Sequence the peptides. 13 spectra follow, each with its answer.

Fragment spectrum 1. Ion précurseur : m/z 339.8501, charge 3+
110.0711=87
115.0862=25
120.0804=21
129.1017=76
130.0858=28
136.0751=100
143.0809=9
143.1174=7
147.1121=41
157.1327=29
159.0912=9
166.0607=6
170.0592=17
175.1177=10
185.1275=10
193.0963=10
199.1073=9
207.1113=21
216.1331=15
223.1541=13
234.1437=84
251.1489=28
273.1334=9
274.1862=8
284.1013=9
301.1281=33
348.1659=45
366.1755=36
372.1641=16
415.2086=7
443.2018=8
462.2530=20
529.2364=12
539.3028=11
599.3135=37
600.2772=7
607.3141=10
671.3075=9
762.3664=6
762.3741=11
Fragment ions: 110.07 [immonium H] | 115.09 [AA-CO internal] | 129.10 [y1-H2O] | 130.09 [y1-NH3] | 136.08 [immonium Y] | 143.08 [AA internal] | 147.11 [y1] | 157.13 [a2] | 185.13 [b2] | 216.13 [y2-H2O] | 223.15 [HL-CO internal] | 234.14 [y2] | 251.15 [HL internal] | 273.13 [YH-CO internal] | 301.13 [YH internal] | 366.18 [HLD internal] | 372.16 [AYH internal] | 443.20 [AAYH internal] | 462.25 [y4] | 529.24 [YHLD internal] | 599.31 [y5] | 762.37 [y6]
Possible sequences:
#1 LAAYHLDSK [0.99]
Mods: none | Theoretical neutral mass: 1016.5291 Da | Explained intensity: 77% | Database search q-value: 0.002 | Observed mass: 1016.528 Da | Order not fixed by the main ion series: L1-A2, L6-D7

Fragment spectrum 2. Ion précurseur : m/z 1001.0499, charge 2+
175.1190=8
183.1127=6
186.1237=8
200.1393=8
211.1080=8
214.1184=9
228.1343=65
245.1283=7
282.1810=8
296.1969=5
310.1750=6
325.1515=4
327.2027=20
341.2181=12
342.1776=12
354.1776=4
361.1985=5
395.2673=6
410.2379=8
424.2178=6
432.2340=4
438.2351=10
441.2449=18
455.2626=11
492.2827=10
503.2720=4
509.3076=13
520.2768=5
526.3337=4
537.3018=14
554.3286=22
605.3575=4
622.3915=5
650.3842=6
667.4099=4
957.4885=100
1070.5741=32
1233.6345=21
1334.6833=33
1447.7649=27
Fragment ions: 175.12 [y1] | 186.12 [NV-CO internal] | 200.14 [a2] | 211.11 [b2-NH3] | 214.12 [NV internal] | 228.13 [b2] | 327.20 [LNV internal] | 341.22 [b3] | 342.18 [NLN internal] | 354.18 [PQQ internal] | 361.20 [y2] | 432.23 [y3] | 438.24 [b4-NH3] | 441.24 [NLNV internal] | 455.26 [b4] | 503.27 [y4] | 526.33 [a5] | 537.30 [b5-NH3] | 554.33 [b5] | 650.38 [b6-NH3] | 667.41 [b6] | 957.49 [y8] | 1070.57 [y9] | 1233.63 [y10] | 1334.68 [y11] | 1447.76 [y12]
Possible sequences:
#1 LNLNVITYLPQQTAAWR [0.99]
Mods: none | Theoretical neutral mass: 2000.0843 Da | Explained intensity: 84% | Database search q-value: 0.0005 | Observed mass: 2000.085 Da | Order not fixed by the main ion series: L1-N2, P10-T13

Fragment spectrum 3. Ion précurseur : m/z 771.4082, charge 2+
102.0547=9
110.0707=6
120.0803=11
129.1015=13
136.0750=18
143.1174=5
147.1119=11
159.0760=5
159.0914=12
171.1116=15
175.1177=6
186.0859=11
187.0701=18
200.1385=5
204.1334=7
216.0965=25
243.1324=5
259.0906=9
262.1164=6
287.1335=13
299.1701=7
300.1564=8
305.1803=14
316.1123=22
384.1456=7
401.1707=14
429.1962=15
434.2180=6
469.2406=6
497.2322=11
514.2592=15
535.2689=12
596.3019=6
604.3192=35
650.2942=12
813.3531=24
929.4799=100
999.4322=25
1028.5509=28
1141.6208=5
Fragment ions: 143.12 [GI-CO internal] | 171.11 [GI internal] | 175.12 [y1] | 186.09 [NA internal] | 216.10 [b2] | 287.13 [b3] | 299.17 [ANI internal] | 384.15 [b4-NH3] | 401.17 [b4] | 434.22 [y3] | 497.23 [b5-NH3] | 514.26 [b5] | 596.30 [b6-NH3] | 604.32 [y5] | 929.48 [y8] | 1028.55 [y9]
Possible sequences:
#1 TNANIVPIDGIC(cam)VR [0.99]
Mods: carbamidomethylation on C12 | Theoretical neutral mass: 1540.8032 Da | Explained intensity: 52% | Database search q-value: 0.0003 | Observed mass: 1540.802 Da | Order not fixed by the main ion series: T1-N2, P7-D9, G10-I11, C12-V13

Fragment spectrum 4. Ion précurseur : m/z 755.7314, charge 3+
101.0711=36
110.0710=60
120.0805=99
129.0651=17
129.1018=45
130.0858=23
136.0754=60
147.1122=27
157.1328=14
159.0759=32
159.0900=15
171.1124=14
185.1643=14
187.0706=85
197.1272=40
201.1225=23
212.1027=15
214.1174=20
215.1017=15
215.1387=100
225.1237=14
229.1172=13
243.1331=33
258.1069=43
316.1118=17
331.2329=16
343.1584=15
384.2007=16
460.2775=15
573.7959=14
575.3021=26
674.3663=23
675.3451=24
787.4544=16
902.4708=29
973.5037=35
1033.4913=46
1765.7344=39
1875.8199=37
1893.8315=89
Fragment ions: 101.07 [immonium Q] | 110.07 [immonium H] | 120.08 [immonium F] | 129.10 [y1-H2O] | 130.09 [y1-NH3] | 147.11 [y1] | 159.08 [AD-CO internal] | 187.07 [AD internal] | 201.12 [DL-CO internal] | 212.10 [PN internal] | 215.10 [VD internal] | 215.14 [a2] | 225.12 [b2-H2O] | 229.12 [DL internal] | 243.13 [b2] | 316.11 [DEA internal] | 331.23 [y3] | 384.20 [VHF internal] | 460.28 [y4] | 573.80 [b10-H2O++] | 575.30 [y5] | 674.37 [y6] | 675.35 [b6-H2O] | 787.45 [y7] | 902.47 [y8]
Possible sequences:
#1 EIVDVHFPNLQADLVDEALK [0.90]
Mods: none | Theoretical neutral mass: 2264.1689 Da | Explained intensity: 62% | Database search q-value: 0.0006 | Observed mass: 2264.172 Da | Order not fixed by the main ion series: E1-I2, V3-A12, A18-L19

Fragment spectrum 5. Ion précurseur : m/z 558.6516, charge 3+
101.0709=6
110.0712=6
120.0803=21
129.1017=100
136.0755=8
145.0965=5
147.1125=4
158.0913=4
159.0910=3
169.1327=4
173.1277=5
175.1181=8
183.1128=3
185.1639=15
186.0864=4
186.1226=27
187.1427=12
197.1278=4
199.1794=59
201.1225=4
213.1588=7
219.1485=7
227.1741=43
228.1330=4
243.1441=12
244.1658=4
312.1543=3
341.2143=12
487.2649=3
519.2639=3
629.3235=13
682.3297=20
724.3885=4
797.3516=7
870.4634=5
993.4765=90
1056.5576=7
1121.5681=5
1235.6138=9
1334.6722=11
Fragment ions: 136.08 [immonium Y] | 158.09 [y1-NH3] | 169.13 [PV-CO internal] | 175.12 [y1] | 185.16 [IV-CO internal] | 186.12 [GK internal] | 197.13 [PV internal] | 199.18 [a2] | 213.16 [IV internal] | 227.17 [b2] | 243.14 [GGK internal] | 312.15 [PVD internal] | 519.26 [y4] | 682.33 [y5] | 724.39 [y13++] | 797.35 [y6] | 993.48 [y8] | 1121.57 [y9] | 1235.61 [y11] | 1334.67 [y12]
Possible sequences:
#1 ILIVGGKPVDYC(cam)LAR [0.99]
Mods: carbamidomethylation on C12 | Theoretical neutral mass: 1672.9334 Da | Explained intensity: 60% | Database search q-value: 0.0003 | Observed mass: 1672.933 Da | Order not fixed by the main ion series: P8-V9, C12-A14

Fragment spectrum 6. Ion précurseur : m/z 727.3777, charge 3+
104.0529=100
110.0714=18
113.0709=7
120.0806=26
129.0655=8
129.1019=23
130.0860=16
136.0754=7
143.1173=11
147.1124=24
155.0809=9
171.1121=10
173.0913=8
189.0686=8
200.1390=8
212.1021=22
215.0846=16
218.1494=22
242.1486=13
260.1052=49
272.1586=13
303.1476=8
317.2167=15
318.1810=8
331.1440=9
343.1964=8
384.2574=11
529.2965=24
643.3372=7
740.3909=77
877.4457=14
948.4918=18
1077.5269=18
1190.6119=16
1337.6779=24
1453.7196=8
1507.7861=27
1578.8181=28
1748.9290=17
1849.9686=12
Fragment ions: 104.05 [immonium M] | 110.07 [immonium H] | 120.08 [immonium F] | 129.07 [b2] | 129.10 [y1-H2O] | 130.09 [y1-NH3] | 143.12 [GL-CO internal] | 147.11 [y1] | 155.08 [AT-H2O internal] | 171.11 [GL internal] | 173.09 [AT internal] | 189.07 [GM internal] | 200.14 [y2-H2O] | 212.10 [PN internal] | 218.15 [y2] | 242.15 [GLA internal] | 260.11 [b3] | 272.16 [TGL internal] | 303.15 [a4] | 317.22 [y3] | 318.18 [GLF internal] | 331.14 [b4] | 343.20 [ATGL internal] | 529.30 [y5] | 643.34 [y6] | 740.39 [y7] | 877.45 [y8] | 948.49 [y9] | 1077.53 [y10] | 1190.61 [y11] | 1337.68 [y12] | 1507.79 [y14] | 1578.82 [y15] | 1748.93 [y17] | 1849.97 [y18]
Possible sequences:
#1 AGMATGLAGLFLEAHPNPDVAK [0.99]
Mods: none | Theoretical neutral mass: 2179.1096 Da | Explained intensity: 94% | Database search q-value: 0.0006 | Observed mass: 2179.111 Da | Order not fixed by the main ion series: A1-G2, G6-L7, G9-L10, P18-D19

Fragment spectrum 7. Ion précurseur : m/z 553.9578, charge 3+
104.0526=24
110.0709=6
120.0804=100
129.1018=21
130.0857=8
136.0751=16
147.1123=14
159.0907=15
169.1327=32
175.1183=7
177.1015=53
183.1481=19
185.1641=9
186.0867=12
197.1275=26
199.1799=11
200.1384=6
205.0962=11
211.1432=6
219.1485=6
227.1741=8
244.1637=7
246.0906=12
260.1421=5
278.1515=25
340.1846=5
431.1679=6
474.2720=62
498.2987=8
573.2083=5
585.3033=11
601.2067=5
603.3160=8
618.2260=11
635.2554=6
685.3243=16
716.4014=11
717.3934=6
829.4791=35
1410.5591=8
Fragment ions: 104.05 [immonium M] | 120.08 [immonium F] | 129.10 [y1-H2O] | 130.09 [y1-NH3] | 147.11 [y1] | 169.13 [PV-CO internal] | 177.10 [a2] | 186.09 [NA internal] | 197.13 [PV internal] | 199.18 [LL-CO internal] | 205.10 [b2] | 227.17 [LL internal] | 246.09 [MN internal] | 260.14 [y2-H2O] | 278.15 [y2] | 340.18 [LEP internal] | 431.17 [MNAN internal] | 474.27 [y4] | 585.30 [y5-H2O] | 603.32 [y5] | 618.23 [b6-NH3] | 635.26 [b6] | 716.40 [y6] | 829.48 [y7]
Possible sequences:
#1 GFMNANPVLLEPVMK [0.99]
Mods: none | Theoretical neutral mass: 1658.8524 Da | Explained intensity: 78% | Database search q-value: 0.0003 | Observed mass: 1658.852 Da | Order not fixed by the main ion series: G1-F2, M3-N6, P7-V8, P12-V13

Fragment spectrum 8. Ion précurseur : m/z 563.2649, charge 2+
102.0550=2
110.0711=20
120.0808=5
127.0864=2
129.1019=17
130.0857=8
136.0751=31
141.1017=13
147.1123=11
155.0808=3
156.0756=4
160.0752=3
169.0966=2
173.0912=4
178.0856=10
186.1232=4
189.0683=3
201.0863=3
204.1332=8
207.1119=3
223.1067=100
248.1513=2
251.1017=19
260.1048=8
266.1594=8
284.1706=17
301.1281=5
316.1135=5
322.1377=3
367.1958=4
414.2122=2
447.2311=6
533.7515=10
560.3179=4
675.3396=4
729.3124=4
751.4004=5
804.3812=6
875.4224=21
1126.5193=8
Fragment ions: 102.06 [immonium E] | 110.07 [immonium H] | 129.10 [y1-H2O] | 130.09 [y1-NH3] | 136.08 [immonium Y] | 147.11 [y1] | 173.09 [AE-CO internal] | 201.09 [AE internal] | 223.11 [a2] | 251.10 [b2] | 266.16 [y2-H2O] | 284.17 [y2] | 301.13 [YH internal] | 316.11 [AED internal] | 322.14 [b3] | 414.21 [LYH internal] | 447.23 [y3] | 560.32 [y4] | 675.34 [y5] | 804.38 [y6] | 875.42 [y7]
Possible sequences:
#1 SYAEDLYHK [0.99]
Mods: none | Theoretical neutral mass: 1124.5138 Da | Explained intensity: 75% | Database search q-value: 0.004 | Observed mass: 1124.515 Da | Order not fixed by the main ion series: S1-Y2

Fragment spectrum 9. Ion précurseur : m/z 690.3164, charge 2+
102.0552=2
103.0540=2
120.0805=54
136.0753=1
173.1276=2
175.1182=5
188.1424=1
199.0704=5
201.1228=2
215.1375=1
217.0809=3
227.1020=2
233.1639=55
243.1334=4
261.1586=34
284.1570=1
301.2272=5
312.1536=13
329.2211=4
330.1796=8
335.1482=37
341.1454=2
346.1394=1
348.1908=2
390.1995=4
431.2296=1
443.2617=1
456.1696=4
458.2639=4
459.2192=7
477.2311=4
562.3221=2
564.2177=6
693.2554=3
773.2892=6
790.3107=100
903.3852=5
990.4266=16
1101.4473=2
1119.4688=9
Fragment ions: 102.06 [immonium E] | 120.08 [immonium F] | 173.13 [SL-CO internal] | 175.12 [y1] | 199.07 [ES-H2O internal] | 201.12 [SL internal] | 215.14 [LE-CO internal] | 217.08 [ES internal] | 227.10 [PE internal] | 233.16 [a2] | 243.13 [LE internal] | 261.16 [b2] | 335.15 [y2] | 341.15 [PEN internal] | 390.20 [b3] | 456.17 [PEND internal] | 459.22 [b4-H2O] | 477.23 [b4] | 564.22 [y4] | 693.26 [y5] | 773.29 [y6-NH3] | 790.31 [y6] | 990.43 [y8] | 1119.47 [y9]
Possible sequences:
#1 FLESLPENDC(cam)R [0.99]
Mods: carbamidomethylation on C10 | Theoretical neutral mass: 1378.6187 Da | Explained intensity: 87% | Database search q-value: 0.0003 | Observed mass: 1378.618 Da | Order not fixed by the main ion series: F1-L2, N8-D9

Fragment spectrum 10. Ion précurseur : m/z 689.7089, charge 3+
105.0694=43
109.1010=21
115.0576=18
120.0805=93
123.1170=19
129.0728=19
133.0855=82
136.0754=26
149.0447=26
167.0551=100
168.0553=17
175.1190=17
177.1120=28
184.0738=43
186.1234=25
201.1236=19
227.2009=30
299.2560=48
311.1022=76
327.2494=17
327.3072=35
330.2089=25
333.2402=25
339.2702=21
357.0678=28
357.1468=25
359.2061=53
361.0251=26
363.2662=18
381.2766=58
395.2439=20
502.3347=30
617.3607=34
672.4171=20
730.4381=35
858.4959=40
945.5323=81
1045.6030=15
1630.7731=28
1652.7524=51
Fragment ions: 120.08 [immonium F] | 175.12 [y1] | 502.33 [y4] | 617.36 [y5] | 730.44 [y6] | 858.50 [y8] | 945.53 [y9]
Possible sequences:
#1 FNSFVVESLVSGAIDTLLR [0.90]
Mods: none | Theoretical neutral mass: 2066.1048 Da | Explained intensity: 23% | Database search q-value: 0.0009 | Observed mass: 2066.105 Da | Order not fixed by the main ion series: F1-V10, G12-A13, T16-L18

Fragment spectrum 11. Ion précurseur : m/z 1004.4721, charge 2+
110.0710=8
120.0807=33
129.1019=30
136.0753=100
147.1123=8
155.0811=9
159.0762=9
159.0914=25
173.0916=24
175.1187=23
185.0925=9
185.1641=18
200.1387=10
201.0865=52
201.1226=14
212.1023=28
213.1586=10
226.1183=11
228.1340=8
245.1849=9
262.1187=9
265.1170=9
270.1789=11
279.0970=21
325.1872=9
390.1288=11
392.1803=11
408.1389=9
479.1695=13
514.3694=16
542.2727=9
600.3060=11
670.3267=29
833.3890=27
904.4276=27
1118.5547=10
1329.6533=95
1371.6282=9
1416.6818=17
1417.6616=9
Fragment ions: 120.08 [immonium F] | 136.08 [immonium Y] | 173.09 [a2] | 175.12 [y1] | 185.09 [SP internal] | 200.14 [NL-CO internal] | 201.09 [b2] | 201.12 [LS internal] | 212.10 [PN internal] | 228.13 [NL internal] | 279.10 [YD internal] | 325.19 [PNL internal] | 390.13 [EYD-H2O internal] | 392.18 [YDL internal] | 408.14 [EYD internal] | 479.17 [b4] | 542.27 [y4] | 670.33 [y6] | 833.39 [y7] | 904.43 [y8] | 1118.55 [y10] | 1329.65 [y12] | 1416.68 [y13]
Possible sequences:
#1 AEYDLSPNLTAYGAYGFR [0.99]
Mods: none | Theoretical neutral mass: 2006.9374 Da | Explained intensity: 73% | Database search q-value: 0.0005 | Observed mass: 2006.930 Da | Order not fixed by the main ion series: A1-E2, Y3-D4, P7-N8, L9-T10, G13-A14, Y15-F17

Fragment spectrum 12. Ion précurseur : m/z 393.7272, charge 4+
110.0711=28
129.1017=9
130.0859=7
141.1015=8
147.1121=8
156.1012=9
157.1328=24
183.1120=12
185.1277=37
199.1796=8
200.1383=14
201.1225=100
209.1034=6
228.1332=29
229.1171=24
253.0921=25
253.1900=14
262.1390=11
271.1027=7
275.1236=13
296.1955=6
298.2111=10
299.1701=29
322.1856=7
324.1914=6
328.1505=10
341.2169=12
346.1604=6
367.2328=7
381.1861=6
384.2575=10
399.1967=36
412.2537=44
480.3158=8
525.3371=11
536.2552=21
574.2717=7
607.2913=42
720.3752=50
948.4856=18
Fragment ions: 110.07 [immonium H] | 129.10 [y1-H2O] | 130.09 [y1-NH3] | 147.11 [y1] | 157.13 [a2] | 185.13 [b2] | 200.14 [LN-CO internal] | 201.12 [DI-CO internal] | 209.10 [AH internal] | 228.13 [LN internal] | 229.12 [DI internal] | 253.09 [HD internal] | 262.14 [y2] | 275.12 [HH internal] | 298.21 [b3] | 299.17 [ALN internal] | 322.19 [IAH internal] | 341.22 [LNL internal] | 346.16 [AHH internal] | 381.19 [y3-H2O] | 384.26 [a4] | 399.20 [y3] | 412.25 [b4] | 525.34 [b5] | 536.26 [y4] | 607.29 [y5] | 720.38 [y6] | 948.49 [y8]
Possible sequences:
#1 IALNLVDIIAHHDK [0.99]
Mods: none | Theoretical neutral mass: 1570.8831 Da | Explained intensity: 86% | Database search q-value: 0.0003 | Observed mass: 1570.880 Da | Order not fixed by the main ion series: I1-A2, D7-I8

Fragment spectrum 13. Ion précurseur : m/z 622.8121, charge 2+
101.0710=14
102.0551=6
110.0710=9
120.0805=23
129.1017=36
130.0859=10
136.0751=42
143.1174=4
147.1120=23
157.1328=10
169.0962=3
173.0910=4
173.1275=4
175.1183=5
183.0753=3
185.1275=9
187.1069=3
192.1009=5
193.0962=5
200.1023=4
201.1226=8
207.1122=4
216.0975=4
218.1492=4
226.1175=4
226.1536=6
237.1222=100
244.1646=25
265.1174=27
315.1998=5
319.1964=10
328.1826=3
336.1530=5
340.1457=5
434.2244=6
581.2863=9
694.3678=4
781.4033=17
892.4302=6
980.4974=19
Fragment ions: 101.07 [immonium Q] | 120.08 [immonium F] | 129.10 [y1-H2O] | 130.09 [y1-NH3] | 136.08 [immonium Y] | 147.11 [y1] | 173.09 [TA internal] | 200.10 [AQ internal] | 201.12 [y2-NH3] | 216.10 [QS internal] | 218.15 [y2] | 237.12 [a2] | 265.12 [b2] | 319.20 [y3] | 336.15 [b3] | 434.22 [y4] | 581.29 [y5] | 694.37 [y6] | 781.40 [y7] | 892.43 [y8-NH3] | 980.50 [y9]
Possible sequences:
#1 TYAQSLFDTAK [0.99]
Mods: none | Theoretical neutral mass: 1243.6085 Da | Explained intensity: 76% | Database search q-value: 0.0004 | Observed mass: 1243.610 Da | Order not fixed by the main ion series: T1-Y2

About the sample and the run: The proteins underwent trypsin digestion. For these measurements the instrument was Q Exactive. Charge deconvolution was applied to those fragments whose charge was readable.